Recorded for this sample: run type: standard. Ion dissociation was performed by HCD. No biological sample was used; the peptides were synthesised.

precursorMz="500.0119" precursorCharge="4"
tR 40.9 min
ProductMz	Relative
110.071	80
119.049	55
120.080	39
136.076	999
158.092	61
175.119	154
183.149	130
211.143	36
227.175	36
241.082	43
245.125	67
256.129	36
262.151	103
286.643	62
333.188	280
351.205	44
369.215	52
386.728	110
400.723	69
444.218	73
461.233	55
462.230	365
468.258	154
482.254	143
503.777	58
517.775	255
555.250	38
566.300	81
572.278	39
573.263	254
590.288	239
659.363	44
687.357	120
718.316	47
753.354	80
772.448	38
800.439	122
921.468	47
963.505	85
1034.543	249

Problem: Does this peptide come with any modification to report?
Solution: No.

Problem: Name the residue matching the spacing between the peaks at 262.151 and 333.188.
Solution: The match is alanine (A): gap 71.037, residue mass 71.037.

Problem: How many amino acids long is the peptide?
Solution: Residues: 17.

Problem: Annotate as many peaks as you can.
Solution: 175.119: y_1 +R | 262.151: y_2 +S | 333.188: y_3 +A | 462.230: y_4 +E | 590.288: y_5 +Q | 753.354: y_6 +Y | 687.357: b_6 | 800.439: b_7 +L | 400.723: b_7++ | 963.505: b_8 +Y | 482.254: b_8++ | 1034.543: b_9 +A | 517.775: b_9++ | 566.300: b_10++ +P | 158.092: y_1-NH3 | 245.125: y_2-NH3 | 444.218: y_4-H2O | 572.278: y_5-H2O | 573.263: y_5-NH3 | 286.643: y_5-H2O++ | 659.363: a_6 | 772.448: a_7 | 183.149: int. PL-CO | 211.143: int. PL | 110.071: Imm-H | 136.076: Imm-Y

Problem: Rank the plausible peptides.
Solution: LGELHHLYAPLYQEASR - 0.99

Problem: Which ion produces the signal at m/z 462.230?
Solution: mz=462.230; ion=y_4; description=the last 4 residues (EASR), charge 1+